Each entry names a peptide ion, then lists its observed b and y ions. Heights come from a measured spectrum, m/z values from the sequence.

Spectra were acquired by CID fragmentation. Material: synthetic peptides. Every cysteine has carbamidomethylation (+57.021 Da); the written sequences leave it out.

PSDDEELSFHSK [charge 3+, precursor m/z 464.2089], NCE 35
147.113	4	y1
185.092	6	b2
186.106	2	y3 2+
234.145	8	y2
259.640	3	y4 2+
300.119	6	b3
303.156	15	y5 2+
359.698	38	y6 2+
371.204	17	y3
415.146	36	b4
424.219	6	y7 2+
488.740	7	y8 2+
518.272	34	y4
544.189	23	b5
546.254	10	y9 2+
579.241	17	b10 2+
603.767	41	y10 2+
605.304	100	y5
622.757	8	b11 2+
647.283	65	y11 2+
673.231	74	b6
718.388	21	y6
786.315	11	b7
847.431	2	y7
873.347	1	b8
1020.416	1	b9

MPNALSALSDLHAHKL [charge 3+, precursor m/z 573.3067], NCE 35
229.101	6	b2
260.197	3	y2
303.180	2	y5 2+
343.143	5	b3
359.722	9	y6 2+
397.256	5	y3
414.181	5	b4
417.235	2	y7 2+
460.751	3	y8 2+
468.293	5	y4
517.293	11	y9 2+
527.265	6	b5
552.812	11	y10 2+
596.328	17	y11 2+
605.352	5	y5
614.297	2	b6
625.814	3	b12 2+
652.870	20	y12 2+
661.332	6	b13 2+
685.334	5	b7
688.388	17	y13 2+
718.436	5	y6
729.862	11	b14 2+
745.410	40	y14 2+
793.936	100	y15 2+
798.418	2	b8
833.463	2	y7
885.450	2	b9
920.495	5	y8
1000.477	3	b10

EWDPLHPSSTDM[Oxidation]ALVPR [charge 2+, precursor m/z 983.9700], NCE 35
371.240	3	y3
555.361	1	y5
595.298	3	y11 2+
641.293	3	b5
663.827	10	y12 2+
702.397	12	y6
768.896	74	y14 2+
778.352	33	b6
817.424	3	y7
826.409	8	y15 2+
875.405	1	b7
918.471	3	y8
919.449	11	y16 2+
962.437	3	b8
1005.503	3	y9
1092.535	5	y10
1189.588	100	y11
1265.543	8	b11
1326.647	8	y12
1536.784	1	y14
1596.700	2	b14
1695.768	6	b15

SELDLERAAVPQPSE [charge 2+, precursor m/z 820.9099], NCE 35
332.145	17	y3
557.257	61	y5
558.277	11	b5
656.325	14	y6
747.383	2	b14 2+
985.495	16	b9
1084.563	100	b10
1309.675	8	b12

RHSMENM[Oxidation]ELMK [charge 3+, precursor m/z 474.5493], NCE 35
139.580	5	y2 2+
147.113	22	y1
191.103	25	b3 2+
256.624	25	b4 2+
260.644	8	y4 2+
278.153	27	y2
294.167	43	b2
321.145	58	b5 2+
334.161	8	y5 2+
378.166	48	b6 2+
381.199	50	b3
391.237	55	y3
451.684	43	b7 2+
512.240	38	b4
516.205	67	b8 2+
520.280	32	y4
521.224	27	y8 2+
564.740	32	y9 2+
572.747	100	b9 2+
638.268	52	b10 2+
641.282	27	b5
667.315	27	y5
755.325	8	b6
781.358	60	y6
910.401	45	y7
1041.441	5	y8
1128.473	2	y9

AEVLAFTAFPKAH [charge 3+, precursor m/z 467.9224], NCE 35
201.087	20	b2
300.155	12	b3
386.211	2	y7 2+
413.239	4	b4
452.262	4	y4
459.745	9	y8 2+
484.277	2	b5
495.264	30	y9 2+
551.806	39	y10 2+
599.330	1	y5
601.340	100	y11 2+
665.861	6	y12 2+

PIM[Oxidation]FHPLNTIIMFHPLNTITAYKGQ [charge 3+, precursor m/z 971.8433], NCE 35
332.193	9	y3
358.180	4	b3
441.240	1	y8 2+
483.747	1	b8 2+
495.256	11	y4
505.248	4	b4
534.271	2	b9 2+
566.293	5	y5
590.813	6	b10 2+
603.330	5	y11 2+
642.307	22	b5
647.355	12	b11 2+
667.341	15	y6
671.859	9	y12 2+
712.875	12	b12 2+
739.360	2	b6
745.394	11	y13 2+
780.425	5	y7
786.409	7	b13 2+
810.914	5	y14 2+
852.444	4	b7
854.939	49	b14 2+
867.456	5	y15 2+
881.473	16	y8
903.465	10	b15 2+
923.998	49	y16 2+
960.007	4	b16 2+
995.516	7	y9
1017.029	6	b17 2+
1031.543	5	y18 2+
1067.534	19	b9
1088.085	5	y19 2+
1108.600	4	y10
1124.094	20	b19 2+
1136.612	89	y20 2+
1174.618	14	b20 2+
1180.618	6	b10
1205.141	19	y21 2+
1205.652	84	y11
1210.137	60	b21 2+
1278.675	28	y22 2+
1291.669	100	b22 2+
1293.702	20	b11
1342.711	10	y12
1352.193	4	y23 2+
1355.716	15	b23 2+
1424.743	5	b12
1489.780	6	y13
1571.811	11	b13
1620.820	2	y14
1708.870	4	b14
1733.904	1	y15

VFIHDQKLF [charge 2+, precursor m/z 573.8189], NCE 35
247.144	15	b2
279.170	9	y2
360.228	3	b3
370.690	2	b6 2+
394.208	12	y6 2+
407.265	3	y3
434.737	14	b7 2+
450.751	27	y7 2+
491.279	100	b8 2+
497.287	7	b4
524.285	7	y8 2+
535.324	10	y4
612.314	20	b5
650.351	10	y5
740.373	8	b6
787.410	24	y6
868.468	23	b7
900.494	10	y7
981.552	3	b8

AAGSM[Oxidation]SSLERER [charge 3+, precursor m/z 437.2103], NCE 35
143.081	7	b2
512.248	6	y8 2+
555.764	6	y9 2+
584.275	100	y10 2+
619.793	8	y11 2+